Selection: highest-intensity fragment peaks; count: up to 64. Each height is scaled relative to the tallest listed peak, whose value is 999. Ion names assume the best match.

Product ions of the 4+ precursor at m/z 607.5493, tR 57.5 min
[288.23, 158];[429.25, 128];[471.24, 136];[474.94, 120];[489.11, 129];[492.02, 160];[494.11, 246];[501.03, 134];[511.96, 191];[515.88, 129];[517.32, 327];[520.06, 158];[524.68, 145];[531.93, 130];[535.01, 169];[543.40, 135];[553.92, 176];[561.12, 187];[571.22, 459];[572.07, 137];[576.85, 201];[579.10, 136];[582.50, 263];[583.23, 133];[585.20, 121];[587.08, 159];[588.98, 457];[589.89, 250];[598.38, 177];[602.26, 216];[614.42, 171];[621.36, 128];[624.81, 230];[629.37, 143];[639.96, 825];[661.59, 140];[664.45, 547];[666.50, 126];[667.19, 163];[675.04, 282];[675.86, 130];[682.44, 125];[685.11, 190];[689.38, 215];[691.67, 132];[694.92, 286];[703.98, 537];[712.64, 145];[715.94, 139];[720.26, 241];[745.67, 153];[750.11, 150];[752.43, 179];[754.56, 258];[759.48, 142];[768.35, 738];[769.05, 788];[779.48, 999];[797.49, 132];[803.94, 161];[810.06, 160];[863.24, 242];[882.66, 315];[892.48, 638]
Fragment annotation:
ion	m/z
y5+	517.32
y6+ +F	664.45
y7+ +D	779.48
y8+ +L	892.48
y14++	754.56
b11++	582.50
b12++ +D	639.96
b14++ +AG	703.98
b15++ +E	768.35
b17++ +LD	882.66
b17+++	588.98
Putative IDs:
  SAFKRSGEGQDDAGELDFSGLLK: 99%
Mods: none
Chemical formula: C104H163N29O38
Precursor error: -1.4 ppm
Matched intensity: 38%
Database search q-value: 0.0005
Source protein: Myosin-binding protein C, slow-type isoform X1 (MYBPC1, A0A6J0U5T7)
Order not shown by the fragments: S1-G9, Q10-D11, A13-G14, S19-K23

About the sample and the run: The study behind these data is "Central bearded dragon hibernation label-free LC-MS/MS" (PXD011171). This one is from Pogona vitticeps. Proteolysis was carried out with trypsin. Run on Orbitrap Fusion Lumos. Low-resolution MS/MS; allow 0.5 m/z on fragment masses.